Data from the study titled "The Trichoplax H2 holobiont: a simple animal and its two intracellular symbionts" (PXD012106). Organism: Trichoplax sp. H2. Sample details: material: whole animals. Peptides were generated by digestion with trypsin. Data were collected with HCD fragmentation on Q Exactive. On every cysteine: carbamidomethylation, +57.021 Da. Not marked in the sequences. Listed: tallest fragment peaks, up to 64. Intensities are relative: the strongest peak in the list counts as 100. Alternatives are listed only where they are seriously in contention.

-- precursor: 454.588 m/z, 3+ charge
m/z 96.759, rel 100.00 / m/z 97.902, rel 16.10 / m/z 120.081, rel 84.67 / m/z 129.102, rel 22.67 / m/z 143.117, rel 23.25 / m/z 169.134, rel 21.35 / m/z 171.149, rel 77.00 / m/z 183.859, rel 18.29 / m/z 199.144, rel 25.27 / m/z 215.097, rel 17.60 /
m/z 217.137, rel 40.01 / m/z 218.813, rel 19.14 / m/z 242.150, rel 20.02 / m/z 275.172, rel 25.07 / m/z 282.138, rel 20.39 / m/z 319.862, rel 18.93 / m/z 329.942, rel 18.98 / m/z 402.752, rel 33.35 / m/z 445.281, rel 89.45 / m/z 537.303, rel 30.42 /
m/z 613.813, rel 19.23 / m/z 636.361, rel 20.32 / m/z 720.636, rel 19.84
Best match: VVMLADPVAAFTK - 90%
Modifications: none
Elemental formula: C63H104N14O17S
Explained intensity: 36%
Bonds covered: 3 of 12
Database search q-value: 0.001
From protein: Peroxiredoxin-5 (TRIADDRAFT_49711, B3RLY4)
Position in protein: 94-106
Neutral mass: 1360.742 Da
Residues the ladder does not order: M3-P7, A9-K13
Peak annotations: 120.081 = immonium F | 129.102 = y1-H2O+ | 171.149 = a2+ | 199.144 = b2+ | 242.150 = internal-VAA | 537.303 = y5+ | 636.361 = y6+